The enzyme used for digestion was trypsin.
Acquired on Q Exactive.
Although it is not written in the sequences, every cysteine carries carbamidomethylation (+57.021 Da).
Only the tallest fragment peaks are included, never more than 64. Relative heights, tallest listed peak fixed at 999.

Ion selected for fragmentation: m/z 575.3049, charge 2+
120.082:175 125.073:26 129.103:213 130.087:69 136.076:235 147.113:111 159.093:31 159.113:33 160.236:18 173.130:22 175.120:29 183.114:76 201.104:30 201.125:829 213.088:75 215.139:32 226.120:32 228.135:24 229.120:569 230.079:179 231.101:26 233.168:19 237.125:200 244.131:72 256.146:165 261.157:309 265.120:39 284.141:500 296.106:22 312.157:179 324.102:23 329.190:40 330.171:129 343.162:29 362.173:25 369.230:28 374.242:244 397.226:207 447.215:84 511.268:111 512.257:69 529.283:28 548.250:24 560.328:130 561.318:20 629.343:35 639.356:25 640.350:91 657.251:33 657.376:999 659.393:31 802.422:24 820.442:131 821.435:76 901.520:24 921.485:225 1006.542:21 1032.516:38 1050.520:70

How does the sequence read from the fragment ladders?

The 2+ precursor at m/z 575.3049 corresponds to a neutral mass of 1148.595 Da.

y ladder, read from the C-terminal end, beginning with water plus a proton (19.018):
y1 147.113: +128.095 = K
y2 261.157: +114.044 = N
y3 374.242: +113.085 = L/I
y4 560.328: +186.086 = W
y5 657.376: +97.048 = P
y6 820.442: +163.066 = Y
y7 921.485: +101.043 = T
y8 1050.520: +129.035 = E
Remainder from the last y ion to MH+: 99.08 = V

Beginning at a proton (1.007), read the b ions from the N-terminus:
b2 229.120: +228.113 = tentatively D + L/I, or E + V, or M + P, order unknown
b3 330.171: +101.051 = T

The peptide that matches is VETYPWINK, with a calculated mass of 1148.587 Da. The ladders do not distinguish L from I.

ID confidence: near certain, 99%
Fragment matches: 129.103 y1-H2O+ | 130.087 y1-NH3+ | 136.076 immonium Y | 147.113 y1+ | 159.093 immonium W | 201.125 a2+ | 213.088 internal ET-H2O | 228.135 internal IN | 229.120 b2+ | 231.101 internal ET | 237.125 internal TY-CO | 244.131 y2-NH3+ | 256.146 internal PW-CO | 261.157 y2+ | 265.120 internal TY | 284.141 internal PW | 312.157 b3-H2O+ | 329.190 y5++ | 330.171 b3+ | 362.173 internal TYP | 374.242 y3+ | 397.226 internal PWI | 511.268 internal PWIN | 548.250 internal TYPW | 560.328 y4+ | 640.350 y5-NH3+ | 657.376 y5+ | 820.442 y6+ | 921.485 y7+ | 1032.516 y8-H2O+ | 1050.520 y8+